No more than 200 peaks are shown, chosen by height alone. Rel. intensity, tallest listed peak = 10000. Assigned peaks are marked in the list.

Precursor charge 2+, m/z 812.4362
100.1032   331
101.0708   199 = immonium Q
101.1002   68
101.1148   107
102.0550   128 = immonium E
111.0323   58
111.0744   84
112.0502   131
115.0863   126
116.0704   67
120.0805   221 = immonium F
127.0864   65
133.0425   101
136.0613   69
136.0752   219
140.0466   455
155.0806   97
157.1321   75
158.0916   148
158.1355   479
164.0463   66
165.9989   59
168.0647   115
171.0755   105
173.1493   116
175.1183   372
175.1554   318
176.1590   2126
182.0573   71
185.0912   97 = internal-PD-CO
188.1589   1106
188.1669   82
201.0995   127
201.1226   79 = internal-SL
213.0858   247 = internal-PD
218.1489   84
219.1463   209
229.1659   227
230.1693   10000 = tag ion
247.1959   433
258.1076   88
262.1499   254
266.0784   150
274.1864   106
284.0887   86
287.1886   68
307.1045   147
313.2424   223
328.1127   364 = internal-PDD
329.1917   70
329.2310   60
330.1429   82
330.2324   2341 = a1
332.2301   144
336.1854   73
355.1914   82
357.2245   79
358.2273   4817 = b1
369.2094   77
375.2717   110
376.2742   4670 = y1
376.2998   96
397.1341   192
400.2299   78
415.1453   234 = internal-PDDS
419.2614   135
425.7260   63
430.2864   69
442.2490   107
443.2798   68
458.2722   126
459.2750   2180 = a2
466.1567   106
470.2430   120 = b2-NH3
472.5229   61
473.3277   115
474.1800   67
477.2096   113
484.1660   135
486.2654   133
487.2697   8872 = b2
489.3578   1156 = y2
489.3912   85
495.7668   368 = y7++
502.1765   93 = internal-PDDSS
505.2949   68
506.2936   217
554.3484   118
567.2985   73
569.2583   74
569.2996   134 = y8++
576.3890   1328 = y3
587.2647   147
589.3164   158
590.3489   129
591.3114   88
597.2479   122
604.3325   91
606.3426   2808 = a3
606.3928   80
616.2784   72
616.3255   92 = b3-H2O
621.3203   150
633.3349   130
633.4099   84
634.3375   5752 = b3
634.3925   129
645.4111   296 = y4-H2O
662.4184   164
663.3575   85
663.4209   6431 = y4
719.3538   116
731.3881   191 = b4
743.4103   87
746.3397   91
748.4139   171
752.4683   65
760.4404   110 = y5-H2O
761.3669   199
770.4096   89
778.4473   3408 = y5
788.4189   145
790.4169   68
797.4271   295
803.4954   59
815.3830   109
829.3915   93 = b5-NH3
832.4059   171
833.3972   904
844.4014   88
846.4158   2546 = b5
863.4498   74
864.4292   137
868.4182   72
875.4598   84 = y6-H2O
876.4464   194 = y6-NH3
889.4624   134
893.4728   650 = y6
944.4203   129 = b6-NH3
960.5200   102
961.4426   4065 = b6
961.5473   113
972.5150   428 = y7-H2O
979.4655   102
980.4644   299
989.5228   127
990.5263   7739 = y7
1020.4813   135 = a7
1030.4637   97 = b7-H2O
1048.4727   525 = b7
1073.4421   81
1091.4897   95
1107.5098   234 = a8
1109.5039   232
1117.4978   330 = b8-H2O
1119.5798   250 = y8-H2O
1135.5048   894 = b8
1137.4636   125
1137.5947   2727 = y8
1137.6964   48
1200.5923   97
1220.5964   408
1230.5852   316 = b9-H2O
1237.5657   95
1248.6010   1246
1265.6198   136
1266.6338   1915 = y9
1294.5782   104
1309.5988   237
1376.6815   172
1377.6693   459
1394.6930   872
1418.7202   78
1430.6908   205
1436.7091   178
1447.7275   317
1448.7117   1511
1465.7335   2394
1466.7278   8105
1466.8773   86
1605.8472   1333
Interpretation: (+229.16)-QEFPDDSSLK(+229.16)
Match probability: 99%
Error: +1.3 ppm
Matched intensity: 69%
Backbone bonds with an ion: 9 of 9
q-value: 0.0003
From protein: VWFA domain-containing protein (NEMVEDRAFT_v1g207953, A7S7E3)
Location: 7959-7968
Species: Nematostella vectensis
Precursor neutral mass: 1622.858 Da
Order taken from the database: none

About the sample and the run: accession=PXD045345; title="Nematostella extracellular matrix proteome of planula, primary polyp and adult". Biological source: Nematostella vectensis. The sample: material: decellularized mesoglea (extracellular matrix). The peptides come from proteins digested with trypsin. Run on Q Exactive.